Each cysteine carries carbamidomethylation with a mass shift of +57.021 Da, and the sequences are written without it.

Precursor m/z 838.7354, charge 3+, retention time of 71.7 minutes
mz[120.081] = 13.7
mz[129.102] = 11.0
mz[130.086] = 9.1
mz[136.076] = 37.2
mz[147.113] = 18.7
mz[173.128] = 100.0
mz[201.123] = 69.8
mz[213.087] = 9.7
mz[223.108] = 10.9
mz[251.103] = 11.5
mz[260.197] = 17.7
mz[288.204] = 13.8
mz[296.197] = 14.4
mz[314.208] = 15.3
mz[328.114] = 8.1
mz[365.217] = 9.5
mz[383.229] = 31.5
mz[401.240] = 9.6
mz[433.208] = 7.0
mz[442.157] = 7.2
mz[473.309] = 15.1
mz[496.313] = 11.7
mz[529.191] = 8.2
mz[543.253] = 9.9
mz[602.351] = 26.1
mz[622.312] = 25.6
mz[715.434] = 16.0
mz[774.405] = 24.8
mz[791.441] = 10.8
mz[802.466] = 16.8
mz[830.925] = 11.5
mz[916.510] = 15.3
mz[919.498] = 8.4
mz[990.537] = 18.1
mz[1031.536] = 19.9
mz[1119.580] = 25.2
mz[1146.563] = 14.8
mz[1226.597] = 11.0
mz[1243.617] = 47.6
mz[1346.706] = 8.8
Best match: SILSLYSYDDNPDDNSIENVLK (firm, 99%)
PTMs: none
Calculated monoisotopic mass: 2513.1809 Da
Precursor mass error: +1.4 ppm
Cleavages seen: 13 of 21
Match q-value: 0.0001
Taxon: Dehalobacter restrictus
Order taken from the database: S1-I2, L5-N11, N19-V20
Annotated peaks: 173.13 = a2 | 201.12 = b2 | 1243.62 = y11 | 136.08 = immonium Y | 383.23 = b4-H2O | 602.35 = y5 | 622.31 = y11^2 | 1031.54 = y9 | 147.11 = y1 | 260.20 = y2 | 802.47 = y7 | 715.43 = y6 | 916.51 = y8 | 314.21 = b3 | 473.31 = y4 | 1146.56 = y10 | 296.20 = b3-H2O | 496.31 = b5-H2O | 251.10 = internal YS | 1226.60 = y11-NH3 | 129.10 = y1-H2O | 223.11 = internal YS-CO | 213.09 = internal PD | 401.24 = b4 | 130.09 = y1-NH3 | 529.19 = internal YSYD | 328.11 = internal PDD | 442.16 = internal DDNP

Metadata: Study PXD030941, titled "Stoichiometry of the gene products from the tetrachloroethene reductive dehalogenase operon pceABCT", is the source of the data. Origin (species): Dehalobacter restrictus. The peptides result from digestion with trypsin. Instrument: Orbitrap Exploris 480; fragmentation: HCD.